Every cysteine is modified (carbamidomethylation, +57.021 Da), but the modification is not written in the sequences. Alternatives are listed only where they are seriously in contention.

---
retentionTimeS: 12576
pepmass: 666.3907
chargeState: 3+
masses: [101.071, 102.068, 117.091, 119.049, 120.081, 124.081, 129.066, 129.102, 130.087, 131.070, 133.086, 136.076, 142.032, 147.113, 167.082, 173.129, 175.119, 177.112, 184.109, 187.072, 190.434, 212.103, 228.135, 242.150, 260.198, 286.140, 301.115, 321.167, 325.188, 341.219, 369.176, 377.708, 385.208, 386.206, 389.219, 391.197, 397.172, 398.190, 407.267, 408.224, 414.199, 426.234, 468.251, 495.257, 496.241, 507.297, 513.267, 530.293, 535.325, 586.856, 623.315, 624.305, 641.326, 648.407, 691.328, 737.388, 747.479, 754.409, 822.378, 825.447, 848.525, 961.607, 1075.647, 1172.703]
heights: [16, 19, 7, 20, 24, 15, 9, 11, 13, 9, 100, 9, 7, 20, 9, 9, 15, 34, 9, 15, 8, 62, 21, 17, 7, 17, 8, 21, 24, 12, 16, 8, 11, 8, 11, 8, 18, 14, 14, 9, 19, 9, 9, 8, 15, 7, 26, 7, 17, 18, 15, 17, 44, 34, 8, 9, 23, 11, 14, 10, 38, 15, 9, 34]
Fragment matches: a1 (101.071); imm. F (120.081); y1-H2O (129.102); y1-NH3 (130.087); y1 (147.113); int(PN-CO) (184.109); int(PN) (212.103); int(VQ) (228.135); int(QI) (242.150); y2 (260.198); int(DGL) (286.140); b3 (301.115); int(PNL) (325.188); int(LVQ) (341.219); int(DGLV) (385.208); a4 (386.206); int(IQF) (389.219); b4-NH3 (397.172); y3 (407.267); b4 (414.199); int(PNLT) (426.234); b5-H2O (495.257); b5-NH3 (496.241); b5 (513.267); y4 (535.325); y10++ (586.856); b6-H2O (623.315); b6-NH3 (624.305); b6 (641.326); y5 (648.407); b7-NH3 (737.388); y6 (747.479); b7 (754.409); b8 (825.447); y7 (848.525); y8 (961.607); y9 (1075.647); y10 (1172.703)
ID: QDGLVQIAPNLTVIQFIK
P(correct): 0.99
Next best: none
Mods: none; Chemical formula: C92H153N23O26; Calculated monoisotopic mass: 1996.1357 Da; Residues whose order the peaks leave open: Q1-G3

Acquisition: The material is from Homo sapiens. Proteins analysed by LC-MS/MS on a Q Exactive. Recorded for this sample: method: Q Exactive, LC-MS/MS. Proteins were subjected to digestion with trypsin. The technique used to fragment the peptides was HCD.